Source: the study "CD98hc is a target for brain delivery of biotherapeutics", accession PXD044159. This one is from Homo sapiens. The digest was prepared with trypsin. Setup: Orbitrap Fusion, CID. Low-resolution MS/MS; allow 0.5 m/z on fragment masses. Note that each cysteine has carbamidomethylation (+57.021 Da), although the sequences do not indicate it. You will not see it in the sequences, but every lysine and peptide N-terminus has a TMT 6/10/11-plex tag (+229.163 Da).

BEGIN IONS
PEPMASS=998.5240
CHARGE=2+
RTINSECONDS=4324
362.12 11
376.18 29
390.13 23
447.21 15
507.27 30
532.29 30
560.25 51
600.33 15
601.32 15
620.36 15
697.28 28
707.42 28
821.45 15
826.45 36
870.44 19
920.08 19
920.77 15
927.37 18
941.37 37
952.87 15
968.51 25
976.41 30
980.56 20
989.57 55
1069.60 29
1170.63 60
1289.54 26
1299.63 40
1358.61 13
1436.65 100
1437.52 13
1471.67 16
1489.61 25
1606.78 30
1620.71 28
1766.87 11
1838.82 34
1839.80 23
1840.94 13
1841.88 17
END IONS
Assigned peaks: 1436.65 -> y10; 1170.63 -> y8; 989.57 -> precursor-H2O(2+); 560.25 -> b3; 1299.63 -> y9; 826.45 -> b5; 507.27 -> y2; 1606.78 -> y12; 532.29 -> a3; 1069.60 -> y7; 376.18 -> y1; 697.28 -> b4; 1620.71 -> b12; 707.42 -> y4; 1289.54 -> b9; 968.51 -> y6; 1489.61 -> b11; 390.13 -> b1; 927.37 -> b6; 1471.67 -> b11-H2O; 821.45 -> y5; 447.21 -> b2; 620.36 -> y3; 1358.61 -> b10-H2O; 1437.52 -> y10 iso1; 362.12 -> a1
Proposed peptide: CGIHETTFNSIMK
Probability correct: 0.99
Modified residues: only the fixed ones | Chemical formula: C81[13C]8H144N20[15N]2O25S2 | Calculated mass: 1995.0323 Da | Error: +0.5 ppm | Explained intensity: 74% | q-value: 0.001 | Termini: one end was not made by the enzyme